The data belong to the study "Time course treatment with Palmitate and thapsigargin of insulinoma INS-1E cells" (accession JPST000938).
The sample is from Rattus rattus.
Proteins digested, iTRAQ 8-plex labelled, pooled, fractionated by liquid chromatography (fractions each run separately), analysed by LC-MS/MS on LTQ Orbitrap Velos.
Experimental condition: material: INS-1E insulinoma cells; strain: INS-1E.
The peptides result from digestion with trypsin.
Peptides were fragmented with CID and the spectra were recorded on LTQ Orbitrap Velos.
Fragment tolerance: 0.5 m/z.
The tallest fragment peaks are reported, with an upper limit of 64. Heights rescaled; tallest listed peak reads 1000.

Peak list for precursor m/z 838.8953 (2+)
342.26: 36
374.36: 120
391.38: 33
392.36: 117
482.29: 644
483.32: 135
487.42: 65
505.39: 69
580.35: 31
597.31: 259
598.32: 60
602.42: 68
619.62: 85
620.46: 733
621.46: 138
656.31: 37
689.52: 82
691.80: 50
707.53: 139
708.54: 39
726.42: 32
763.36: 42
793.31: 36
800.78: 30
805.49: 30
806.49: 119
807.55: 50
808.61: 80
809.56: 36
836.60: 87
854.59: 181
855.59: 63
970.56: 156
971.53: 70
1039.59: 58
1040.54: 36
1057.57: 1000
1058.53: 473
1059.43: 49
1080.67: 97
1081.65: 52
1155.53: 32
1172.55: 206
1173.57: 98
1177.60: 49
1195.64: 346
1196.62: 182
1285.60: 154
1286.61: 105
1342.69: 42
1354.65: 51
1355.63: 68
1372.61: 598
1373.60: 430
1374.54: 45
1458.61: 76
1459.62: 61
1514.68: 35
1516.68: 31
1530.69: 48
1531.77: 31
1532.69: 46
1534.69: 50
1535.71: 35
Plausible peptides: {"[+304.2054]-SLDSFPEDFC[+57.0215]R": 0.99}
Mods: an iTRAQ 8-plex tag on the N-terminus and carbamidomethylation on C10; Formula: C66[13C]7H109N18[15N]O24S; Calculated mass: 1675.7819 Da; Matched intensity: 73%; Source protein: N-terminal kinase-like protein (Scyl1, Q5M9F8); Location: 300-310; Stretches of unproven order: C10-R11
Fragment ions: 392.36 [b1], 482.29 [y3], 483.32 [y3 13C], 487.42 [b2-H2O], 505.39 [b2], 580.35 [y4-NH3], 597.31 [y4], 598.32 [y4 13C], 602.42 [b3-H2O], 620.46 [b3], 621.46 [b3 13C], 689.52 [b4-H2O], 707.53 [b4], 708.54 [b4 13C], 726.42 [y5], 805.49 [y6-H2O], 806.49 [y6-NH3], 807.55 [y6-NH3 13C], 836.60 [b5-H2O], 854.59 [b5], 855.59 [b5 13C], 970.56 [y7], 971.53 [y7 13C], 1039.59 [y8-H2O], 1057.57 [y8], 1058.53 [y8 13C], 1080.67 [b7], 1081.65 [b7 13C], 1155.53 [y9-NH3], 1172.55 [y9], 1173.57 [y9 13C], 1177.60 [b8-H2O], 1195.64 [b8], 1196.62 [b8 13C], 1285.60 [y10], 1286.61 [y10 13C], 1342.69 [b9]